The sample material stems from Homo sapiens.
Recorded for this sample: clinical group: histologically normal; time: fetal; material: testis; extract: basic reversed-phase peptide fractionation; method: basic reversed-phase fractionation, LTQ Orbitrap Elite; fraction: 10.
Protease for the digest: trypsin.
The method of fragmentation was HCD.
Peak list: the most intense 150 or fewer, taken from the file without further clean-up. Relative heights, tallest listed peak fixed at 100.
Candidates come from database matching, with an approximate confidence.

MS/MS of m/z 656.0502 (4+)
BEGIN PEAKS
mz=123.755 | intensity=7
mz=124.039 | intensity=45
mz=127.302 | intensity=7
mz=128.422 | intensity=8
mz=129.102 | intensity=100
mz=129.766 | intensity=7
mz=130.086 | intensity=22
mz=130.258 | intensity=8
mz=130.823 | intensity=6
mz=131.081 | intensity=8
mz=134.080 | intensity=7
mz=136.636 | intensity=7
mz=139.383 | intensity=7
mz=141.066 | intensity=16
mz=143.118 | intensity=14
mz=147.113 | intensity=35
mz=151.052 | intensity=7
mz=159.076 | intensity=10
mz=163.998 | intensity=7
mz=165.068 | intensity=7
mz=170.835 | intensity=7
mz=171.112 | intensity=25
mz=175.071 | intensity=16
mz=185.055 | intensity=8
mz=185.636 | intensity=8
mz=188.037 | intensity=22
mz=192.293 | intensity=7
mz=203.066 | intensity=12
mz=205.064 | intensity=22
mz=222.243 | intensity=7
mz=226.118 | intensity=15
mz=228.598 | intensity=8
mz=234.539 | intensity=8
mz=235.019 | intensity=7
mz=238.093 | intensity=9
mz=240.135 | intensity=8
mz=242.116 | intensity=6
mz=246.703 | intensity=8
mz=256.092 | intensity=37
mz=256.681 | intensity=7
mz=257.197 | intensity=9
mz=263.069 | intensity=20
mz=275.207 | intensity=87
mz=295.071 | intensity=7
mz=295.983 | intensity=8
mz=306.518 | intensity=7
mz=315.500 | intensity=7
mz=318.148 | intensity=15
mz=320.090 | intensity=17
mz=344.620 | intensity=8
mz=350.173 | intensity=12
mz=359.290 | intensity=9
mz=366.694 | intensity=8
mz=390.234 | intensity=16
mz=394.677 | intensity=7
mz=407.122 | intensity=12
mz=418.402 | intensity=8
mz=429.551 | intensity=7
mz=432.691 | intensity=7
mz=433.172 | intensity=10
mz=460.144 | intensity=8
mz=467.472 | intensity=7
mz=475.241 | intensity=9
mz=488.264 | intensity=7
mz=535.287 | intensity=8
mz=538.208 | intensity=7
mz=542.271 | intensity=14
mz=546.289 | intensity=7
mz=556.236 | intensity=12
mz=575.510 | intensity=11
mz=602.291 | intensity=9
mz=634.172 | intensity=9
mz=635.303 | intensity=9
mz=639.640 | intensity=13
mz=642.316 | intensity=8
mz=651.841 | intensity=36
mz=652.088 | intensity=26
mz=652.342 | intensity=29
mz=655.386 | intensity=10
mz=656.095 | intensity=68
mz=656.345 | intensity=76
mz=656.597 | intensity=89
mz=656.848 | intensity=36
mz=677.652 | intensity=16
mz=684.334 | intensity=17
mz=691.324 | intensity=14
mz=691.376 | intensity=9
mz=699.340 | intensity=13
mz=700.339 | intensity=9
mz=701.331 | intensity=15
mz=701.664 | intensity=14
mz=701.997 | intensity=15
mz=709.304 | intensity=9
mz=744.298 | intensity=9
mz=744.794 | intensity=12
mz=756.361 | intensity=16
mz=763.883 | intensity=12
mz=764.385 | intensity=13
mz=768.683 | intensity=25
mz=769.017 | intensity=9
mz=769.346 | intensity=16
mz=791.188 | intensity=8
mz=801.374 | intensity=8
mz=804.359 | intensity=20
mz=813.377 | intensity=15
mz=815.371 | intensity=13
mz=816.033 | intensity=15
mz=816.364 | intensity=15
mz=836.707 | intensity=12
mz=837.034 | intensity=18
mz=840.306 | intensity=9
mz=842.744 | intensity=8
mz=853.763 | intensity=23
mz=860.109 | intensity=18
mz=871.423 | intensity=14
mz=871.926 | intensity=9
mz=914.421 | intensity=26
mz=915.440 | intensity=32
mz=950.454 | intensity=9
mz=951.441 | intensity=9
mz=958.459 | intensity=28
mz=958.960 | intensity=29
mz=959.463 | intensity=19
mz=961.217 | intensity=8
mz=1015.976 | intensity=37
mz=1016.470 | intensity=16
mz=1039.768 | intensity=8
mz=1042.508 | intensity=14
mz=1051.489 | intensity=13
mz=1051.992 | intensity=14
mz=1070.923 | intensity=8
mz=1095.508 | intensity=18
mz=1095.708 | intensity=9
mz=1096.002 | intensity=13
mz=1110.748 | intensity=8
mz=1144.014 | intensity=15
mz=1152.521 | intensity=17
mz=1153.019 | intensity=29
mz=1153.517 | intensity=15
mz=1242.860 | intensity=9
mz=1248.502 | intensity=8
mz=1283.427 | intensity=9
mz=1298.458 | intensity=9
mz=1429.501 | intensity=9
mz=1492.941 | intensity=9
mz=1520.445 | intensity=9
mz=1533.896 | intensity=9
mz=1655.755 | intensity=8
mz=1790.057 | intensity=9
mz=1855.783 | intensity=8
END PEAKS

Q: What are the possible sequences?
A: LGM[+15.9949]DSADSSSQKQNNKTEMYDKK - 99%

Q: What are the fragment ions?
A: {"147.113": "y1", "275.207": "y2", "390.234": "y3", "684.334": "y5", "813.377": "y6", "914.421": "y7", "763.883": "y12++", "871.423": "y14++", "958.459": "y16++", "1015.976": "y17++", "677.652": "y17+++", "1051.489": "y18++", "701.331": "y18+++", "1152.521": "y20++", "768.683": "y20+++", "836.707": "y22+++", "171.112": "b2", "318.148": "b3", "433.172": "b4", "129.102": "y1-H2O", "130.086": "y1-NH3", "257.197": "y2-H2O", "535.287": "y4-H2O", "691.324": "y11-NH3++", "1144.014": "y20-NH3++", "143.118": "a2", "320.090": "internal GM[+15.9949]D", "407.122": "internal GM[+15.9949]DS", "701.664": "y18+++ 13C", "701.997": "y18+++ 13C2", "764.385": "y12++ 13C", "769.017": "y20+++ 13C", "769.346": "y20+++ 13C2", "837.034": "y22+++ 13C", "871.926": "y14++ 13C", "958.960": "y16++ 13C", "959.463": "y16++ 13C2", "1016.470": "y17++ 13C", "1051.992": "y18++ 13C", "1153.019": "y20++ 13C", "1153.517": "y20++ 13C2"}

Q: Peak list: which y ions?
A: y1, y2, y3, y5, y6, y7, y12, y14, y16, y17, y18, y20 and y22.

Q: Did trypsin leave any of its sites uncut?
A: Cleavage did not occur after K12, K16 and K22; the total is 3.

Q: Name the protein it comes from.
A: Acrosomal protein KIAA1210 (KIAA1210, Q9ULL0), residues 489 to 511.

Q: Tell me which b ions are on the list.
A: b2, b3 and b4.